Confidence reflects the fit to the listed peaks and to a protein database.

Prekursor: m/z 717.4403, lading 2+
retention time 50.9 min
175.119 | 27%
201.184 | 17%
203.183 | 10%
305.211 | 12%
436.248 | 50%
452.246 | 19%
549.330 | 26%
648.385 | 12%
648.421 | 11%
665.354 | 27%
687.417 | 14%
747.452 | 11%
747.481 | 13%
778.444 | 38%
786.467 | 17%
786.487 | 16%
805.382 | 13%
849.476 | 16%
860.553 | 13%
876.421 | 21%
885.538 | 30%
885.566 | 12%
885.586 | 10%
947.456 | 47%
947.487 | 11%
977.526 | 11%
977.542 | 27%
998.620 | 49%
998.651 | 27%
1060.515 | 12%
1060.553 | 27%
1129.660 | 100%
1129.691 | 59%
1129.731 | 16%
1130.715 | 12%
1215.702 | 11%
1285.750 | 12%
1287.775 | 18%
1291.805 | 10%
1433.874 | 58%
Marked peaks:
175.119,y1
305.211,whole tag
436.248,b1
549.330,b2
687.417,y6
747.481,b4
786.487,y7
860.553,b5
885.538,y8
998.620,y9
1433.874,p
Sequence: (+304.21)-MLVVLLQGTR
P(correct): 99%
PTMs: an iTRAQ 8-plex tag on the N-terminus
Formula: C57[13C]7H116N17[15N]O16S
Calculated mass: 1432.8743 Da
Explained intensity: 33%
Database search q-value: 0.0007
Source protein: Annexin (ANXA6, A0ABI7Y8N5)
Order taken from the database: L6-T9

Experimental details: The sample material stems from Felis catus. Sample details: time: 7 days post-infection. Protease for the digest: trypsin. Instrument used: TripleTOF 5600.